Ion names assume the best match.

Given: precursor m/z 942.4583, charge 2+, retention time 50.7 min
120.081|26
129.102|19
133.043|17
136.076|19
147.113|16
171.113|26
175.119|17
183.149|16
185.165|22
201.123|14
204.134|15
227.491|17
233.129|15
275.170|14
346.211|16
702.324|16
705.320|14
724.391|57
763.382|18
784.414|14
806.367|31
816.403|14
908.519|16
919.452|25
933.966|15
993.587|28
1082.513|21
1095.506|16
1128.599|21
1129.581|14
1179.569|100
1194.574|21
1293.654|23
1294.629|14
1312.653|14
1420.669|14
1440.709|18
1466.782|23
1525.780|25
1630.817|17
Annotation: y1+ (147.113); y13+ (1525.780); y13++ (763.382); y1-H2O+ (129.102); a2+ (171.113); immonium F (120.081); immonium C(cam) (133.043); immonium Y (136.076)
Candidate: TPC[Carbamidomethyl]PGPFLQYNFDVTK (tentative, 60%) or something else (tentative, 40%)
Neutral mass: 1882.902 Da

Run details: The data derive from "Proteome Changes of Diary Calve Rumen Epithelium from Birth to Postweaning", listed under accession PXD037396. Sample organism: Bos taurus. The sample: strain: Holstein; material: rumen epithelium. The digest was prepared with trypsin. The spectra come from Q Exactive HF, and fragmentation was by HCD.